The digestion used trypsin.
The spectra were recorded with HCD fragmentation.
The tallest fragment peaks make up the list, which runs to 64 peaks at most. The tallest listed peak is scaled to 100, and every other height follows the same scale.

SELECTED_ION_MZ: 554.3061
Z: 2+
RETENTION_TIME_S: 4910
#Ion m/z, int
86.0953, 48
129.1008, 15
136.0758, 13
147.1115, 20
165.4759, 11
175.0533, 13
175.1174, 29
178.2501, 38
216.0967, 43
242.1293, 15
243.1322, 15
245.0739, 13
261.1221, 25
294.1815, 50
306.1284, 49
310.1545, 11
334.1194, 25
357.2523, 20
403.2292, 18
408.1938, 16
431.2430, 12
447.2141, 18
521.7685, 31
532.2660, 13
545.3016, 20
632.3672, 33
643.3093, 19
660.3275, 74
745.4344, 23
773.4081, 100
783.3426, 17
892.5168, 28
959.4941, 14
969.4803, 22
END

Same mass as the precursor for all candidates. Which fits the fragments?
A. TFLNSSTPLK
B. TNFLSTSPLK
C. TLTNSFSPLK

The answer is B.

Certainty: 99%
Annotated peaks:
m/z 86.10: L/I immonium
m/z 129.10: y1-H2O
m/z 147.11: y1
m/z 216.10: b2
m/z 357.25: y3
m/z 545.30: parent-H2O++
m/z 632.37: y6
m/z 745.43: y7
m/z 892.52: y8